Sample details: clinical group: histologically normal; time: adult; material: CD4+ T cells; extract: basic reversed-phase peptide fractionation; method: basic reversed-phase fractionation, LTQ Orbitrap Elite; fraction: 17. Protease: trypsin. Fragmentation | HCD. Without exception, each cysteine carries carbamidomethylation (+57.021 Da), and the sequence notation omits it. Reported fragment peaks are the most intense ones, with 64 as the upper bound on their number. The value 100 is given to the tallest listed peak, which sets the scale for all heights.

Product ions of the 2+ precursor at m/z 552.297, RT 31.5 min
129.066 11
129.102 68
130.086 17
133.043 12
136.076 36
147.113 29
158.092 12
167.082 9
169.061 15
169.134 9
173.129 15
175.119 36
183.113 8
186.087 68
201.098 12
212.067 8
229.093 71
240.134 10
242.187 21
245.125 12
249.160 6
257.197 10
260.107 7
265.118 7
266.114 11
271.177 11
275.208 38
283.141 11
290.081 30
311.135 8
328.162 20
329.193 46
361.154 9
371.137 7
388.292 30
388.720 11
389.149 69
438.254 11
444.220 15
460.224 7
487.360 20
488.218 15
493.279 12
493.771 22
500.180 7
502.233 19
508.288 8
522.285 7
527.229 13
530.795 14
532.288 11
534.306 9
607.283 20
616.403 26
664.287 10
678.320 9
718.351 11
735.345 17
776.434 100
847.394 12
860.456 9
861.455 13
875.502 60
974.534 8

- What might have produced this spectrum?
  [+43.0058]-GQVCEVLKK [99%]

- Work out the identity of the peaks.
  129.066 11 unknown
129.102 68 y1-H2O
130.086 17 y1-NH3
133.043 12 imm(C(cam))
136.076 36 unknown
147.113 29 y1
158.092 12 unknown
167.082 9 unknown
169.061 15 unknown
169.134 9 unknown
173.129 15 unknown
175.119 36 unknown
183.113 8 unknown
186.087 68 unknown
201.098 12 a2
212.067 8 b2-NH3
229.093 71 b2
240.134 10 unknown
242.187 21 unknown
245.125 12 unknown
249.160 6 unknown
257.197 10 y2-H2O
260.107 7 unknown
265.118 7 unknown
266.114 11 unknown
271.177 11 unknown
275.208 38 y2
283.141 11 unknown
290.081 30 unknown
311.135 8 b3-NH3
328.162 20 b3
329.193 46 unknown
361.154 9 unknown
371.137 7 int(VCE-H2O)
388.292 30 y3
388.720 11 y6++
389.149 69 int(VCE)
438.254 11 y7++
444.220 15 unknown
460.224 7 unknown
487.360 20 y4
488.218 15 int(VCEV)
493.279 12 y8-H2O++
493.771 22 y8-NH3++
500.180 7 unknown
502.233 19 int(CEVL)
508.288 8 unknown
522.285 7 unknown
527.229 13 unknown
530.795 14 unknown
532.288 11 unknown
534.306 9 unknown
607.283 20 unknown
616.403 26 y5
664.287 10 unknown
678.320 9 unknown
718.351 11 unknown
735.345 17 unknown
776.434 100 y6
847.394 12 unknown
860.456 9 unknown
861.455 13 unknown
875.502 60 y7
974.534 8 unknown